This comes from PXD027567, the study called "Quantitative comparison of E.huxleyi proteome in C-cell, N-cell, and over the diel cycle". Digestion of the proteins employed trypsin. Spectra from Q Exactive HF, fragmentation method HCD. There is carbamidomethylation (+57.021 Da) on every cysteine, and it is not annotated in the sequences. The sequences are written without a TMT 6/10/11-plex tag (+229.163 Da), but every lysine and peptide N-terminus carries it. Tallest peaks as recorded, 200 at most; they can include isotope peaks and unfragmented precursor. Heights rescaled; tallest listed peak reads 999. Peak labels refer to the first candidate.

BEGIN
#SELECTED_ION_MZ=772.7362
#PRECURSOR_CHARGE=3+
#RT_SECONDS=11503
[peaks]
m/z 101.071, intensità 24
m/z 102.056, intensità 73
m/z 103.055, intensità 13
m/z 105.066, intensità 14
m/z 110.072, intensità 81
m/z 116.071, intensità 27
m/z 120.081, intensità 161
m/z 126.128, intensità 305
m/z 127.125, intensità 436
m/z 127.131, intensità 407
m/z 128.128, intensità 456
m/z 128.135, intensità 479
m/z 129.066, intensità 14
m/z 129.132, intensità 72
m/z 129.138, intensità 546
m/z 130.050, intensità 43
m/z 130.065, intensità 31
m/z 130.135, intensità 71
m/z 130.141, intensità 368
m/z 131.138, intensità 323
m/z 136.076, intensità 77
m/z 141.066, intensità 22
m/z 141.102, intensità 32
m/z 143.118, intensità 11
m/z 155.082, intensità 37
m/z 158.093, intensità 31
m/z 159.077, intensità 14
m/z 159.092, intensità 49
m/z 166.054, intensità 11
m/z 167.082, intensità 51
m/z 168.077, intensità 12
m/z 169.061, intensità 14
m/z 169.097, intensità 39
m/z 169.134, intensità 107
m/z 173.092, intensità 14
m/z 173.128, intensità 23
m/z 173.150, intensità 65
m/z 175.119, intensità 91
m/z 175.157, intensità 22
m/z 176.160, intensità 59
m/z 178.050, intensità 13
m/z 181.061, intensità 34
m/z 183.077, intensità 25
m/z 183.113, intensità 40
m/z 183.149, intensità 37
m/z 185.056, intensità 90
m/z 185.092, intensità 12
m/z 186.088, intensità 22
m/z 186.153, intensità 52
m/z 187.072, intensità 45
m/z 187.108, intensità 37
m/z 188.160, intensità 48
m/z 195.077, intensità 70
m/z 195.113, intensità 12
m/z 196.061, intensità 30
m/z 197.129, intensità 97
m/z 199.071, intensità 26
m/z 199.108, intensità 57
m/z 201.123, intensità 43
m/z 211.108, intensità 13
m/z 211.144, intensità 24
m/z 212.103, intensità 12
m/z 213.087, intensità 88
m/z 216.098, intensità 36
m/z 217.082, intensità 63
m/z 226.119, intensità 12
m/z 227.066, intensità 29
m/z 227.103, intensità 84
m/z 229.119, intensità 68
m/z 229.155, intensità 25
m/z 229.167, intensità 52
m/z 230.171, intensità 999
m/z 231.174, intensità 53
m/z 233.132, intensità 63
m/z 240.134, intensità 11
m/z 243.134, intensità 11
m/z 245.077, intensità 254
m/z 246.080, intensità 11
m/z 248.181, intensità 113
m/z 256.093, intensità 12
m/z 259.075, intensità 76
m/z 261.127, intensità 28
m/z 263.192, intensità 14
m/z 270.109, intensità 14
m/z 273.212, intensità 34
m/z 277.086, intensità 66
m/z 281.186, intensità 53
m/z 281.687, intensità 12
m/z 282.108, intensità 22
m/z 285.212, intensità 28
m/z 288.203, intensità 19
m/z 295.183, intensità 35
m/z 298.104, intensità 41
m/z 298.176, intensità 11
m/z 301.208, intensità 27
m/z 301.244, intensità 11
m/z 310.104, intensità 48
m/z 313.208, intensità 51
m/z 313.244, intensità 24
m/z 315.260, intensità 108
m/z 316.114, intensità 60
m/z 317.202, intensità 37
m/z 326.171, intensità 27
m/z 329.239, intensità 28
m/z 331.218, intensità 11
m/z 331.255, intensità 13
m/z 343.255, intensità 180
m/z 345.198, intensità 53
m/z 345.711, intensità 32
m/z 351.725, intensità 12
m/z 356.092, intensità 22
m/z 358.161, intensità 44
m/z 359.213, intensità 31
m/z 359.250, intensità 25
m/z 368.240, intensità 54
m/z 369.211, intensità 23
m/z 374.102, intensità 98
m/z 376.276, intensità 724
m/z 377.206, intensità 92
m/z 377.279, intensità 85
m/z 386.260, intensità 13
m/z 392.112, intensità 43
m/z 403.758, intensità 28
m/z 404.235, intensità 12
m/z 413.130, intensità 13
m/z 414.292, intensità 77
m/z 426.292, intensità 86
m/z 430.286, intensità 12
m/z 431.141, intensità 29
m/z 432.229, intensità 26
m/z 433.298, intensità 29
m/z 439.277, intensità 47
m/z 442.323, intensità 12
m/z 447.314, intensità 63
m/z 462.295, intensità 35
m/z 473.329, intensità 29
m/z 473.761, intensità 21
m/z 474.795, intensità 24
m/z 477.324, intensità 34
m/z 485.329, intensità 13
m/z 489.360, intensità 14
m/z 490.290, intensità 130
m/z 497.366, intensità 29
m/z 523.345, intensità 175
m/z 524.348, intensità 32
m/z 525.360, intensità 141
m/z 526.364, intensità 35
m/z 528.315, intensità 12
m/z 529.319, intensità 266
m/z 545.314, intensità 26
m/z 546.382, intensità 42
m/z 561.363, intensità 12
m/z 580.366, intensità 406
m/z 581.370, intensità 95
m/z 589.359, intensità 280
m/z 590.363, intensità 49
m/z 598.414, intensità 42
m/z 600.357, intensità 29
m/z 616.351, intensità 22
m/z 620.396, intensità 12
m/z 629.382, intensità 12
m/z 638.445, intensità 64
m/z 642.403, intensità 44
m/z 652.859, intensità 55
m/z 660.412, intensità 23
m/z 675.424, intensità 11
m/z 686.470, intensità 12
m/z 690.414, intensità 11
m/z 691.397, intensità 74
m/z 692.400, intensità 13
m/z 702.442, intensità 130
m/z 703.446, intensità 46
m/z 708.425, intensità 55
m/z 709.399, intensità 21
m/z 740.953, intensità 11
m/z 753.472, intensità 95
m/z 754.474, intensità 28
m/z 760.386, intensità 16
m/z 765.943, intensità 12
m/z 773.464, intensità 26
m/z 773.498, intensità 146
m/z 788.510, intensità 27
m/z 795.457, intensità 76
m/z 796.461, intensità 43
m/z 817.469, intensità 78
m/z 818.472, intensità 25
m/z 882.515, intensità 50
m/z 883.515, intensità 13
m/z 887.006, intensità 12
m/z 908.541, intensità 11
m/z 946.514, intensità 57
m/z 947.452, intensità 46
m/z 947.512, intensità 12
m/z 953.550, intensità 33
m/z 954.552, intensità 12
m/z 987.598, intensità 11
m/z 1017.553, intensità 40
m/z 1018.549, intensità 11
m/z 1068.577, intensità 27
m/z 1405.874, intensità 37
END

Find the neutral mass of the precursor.
Neutral mass: 2315.187 Da; formula: (m/z − 1.00728) × 3.

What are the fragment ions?
376.276 y1 +K, 523.345 y2 +F, 580.366 y3 +G, 708.425 y4 +Q, 795.457 y5 +S, 908.541 y6 +L, 377.206 b1 +M[Oxidation], 490.290 b2 +L, 589.359 b3 +V, 702.442 b4 +I, 817.469 b5 +D, 946.514 b6 +E, 1017.553 b7 +A, 359.250 y1-NH3, 690.414 y4-H2O, 691.397 y4-NH3, 426.292 b2-CH4SO, 525.360 b3-CH4SO, 638.445 b4-CH4SO, 753.472 b5-CH4SO, 882.515 b6-CH4SO, 953.550 b7-CH4SO, 1068.577 b8-CH4SO, 462.295 a2, 561.363 a3, 298.104 internal DEA-H2O, 316.114 internal DEA, 358.161 internal IDE, 374.102 internal DEM[Oxidation]-H2O, 392.112 internal DEM[Oxidation], 431.141 internal DEAD, 101.071 imm(Q), 102.056 imm(E), 120.081 imm(F), 230.171 cleaved tag, 126.128 reporter, 127.125 reporter, 127.131 reporter, 128.128 reporter, 128.135 reporter, 129.132 reporter, 129.138 reporter, 130.135 reporter, 130.141 reporter, 131.138 reporter, 231.174 cleaved tag 13C, 377.279 y1 13C, 524.348 y2 13C, 526.364 b3-CH4SO 13C, 581.370 y3 13C, 590.363 b3 13C, 692.400 y4-NH3 13C, 703.446 b4 13C, 754.474 b5-CH4SO 13C, 796.461 y5 13C, 818.472 b5 13C, 883.515 b6-CH4SO 13C, 947.512 b6 13C, 954.552 b7-CH4SO 13C, 1018.549 b7 13C

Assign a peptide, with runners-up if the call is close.
M[Oxidation]LVIDEADEM[Oxidation]LSQGFK
Probability: 99%
Probable co-eluting peptide: DSLAESDKLILEVAK, 3+, precursor 773.47. Ions: 432.229 b2, 447.314 y2, 545.314 b3, 546.382 y3, 616.351 b4, 675.424 y4, 788.510 y5, 947.452 b7